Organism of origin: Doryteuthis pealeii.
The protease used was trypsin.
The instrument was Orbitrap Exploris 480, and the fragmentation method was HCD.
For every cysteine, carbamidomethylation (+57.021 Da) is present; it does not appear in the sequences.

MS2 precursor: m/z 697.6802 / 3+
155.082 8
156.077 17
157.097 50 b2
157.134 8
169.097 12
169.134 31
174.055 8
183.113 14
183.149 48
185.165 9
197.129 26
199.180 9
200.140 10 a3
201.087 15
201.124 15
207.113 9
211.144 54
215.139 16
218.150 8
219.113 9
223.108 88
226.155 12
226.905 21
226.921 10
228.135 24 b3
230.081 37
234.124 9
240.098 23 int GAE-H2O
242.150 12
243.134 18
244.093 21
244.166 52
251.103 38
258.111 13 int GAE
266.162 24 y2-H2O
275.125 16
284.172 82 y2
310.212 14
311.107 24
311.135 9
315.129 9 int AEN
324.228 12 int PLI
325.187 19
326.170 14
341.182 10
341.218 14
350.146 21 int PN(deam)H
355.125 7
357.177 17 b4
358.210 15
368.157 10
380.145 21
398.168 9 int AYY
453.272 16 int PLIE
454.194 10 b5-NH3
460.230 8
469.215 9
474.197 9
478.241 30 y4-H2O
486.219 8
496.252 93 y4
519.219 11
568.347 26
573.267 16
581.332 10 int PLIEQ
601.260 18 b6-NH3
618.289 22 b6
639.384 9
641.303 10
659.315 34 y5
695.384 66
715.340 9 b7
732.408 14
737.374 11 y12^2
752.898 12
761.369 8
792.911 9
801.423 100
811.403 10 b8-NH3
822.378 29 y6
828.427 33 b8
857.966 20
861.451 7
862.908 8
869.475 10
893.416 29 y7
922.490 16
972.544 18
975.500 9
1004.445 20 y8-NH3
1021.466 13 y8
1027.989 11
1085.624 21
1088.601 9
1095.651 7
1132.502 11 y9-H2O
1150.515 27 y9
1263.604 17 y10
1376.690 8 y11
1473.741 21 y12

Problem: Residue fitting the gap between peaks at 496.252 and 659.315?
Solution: For a gap of 163.063, the match is tyrosine (Y), with residue mass 163.063.

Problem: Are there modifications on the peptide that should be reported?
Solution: Yes, it bears deamidation on N16.

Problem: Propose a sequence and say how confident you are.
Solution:
1. VGAENFPLIEQAYYPN(deam)HK	0.98

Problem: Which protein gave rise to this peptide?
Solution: Synapsin-1 (O76323), residues 216 to 233; it is shared, with other genes numbering 1.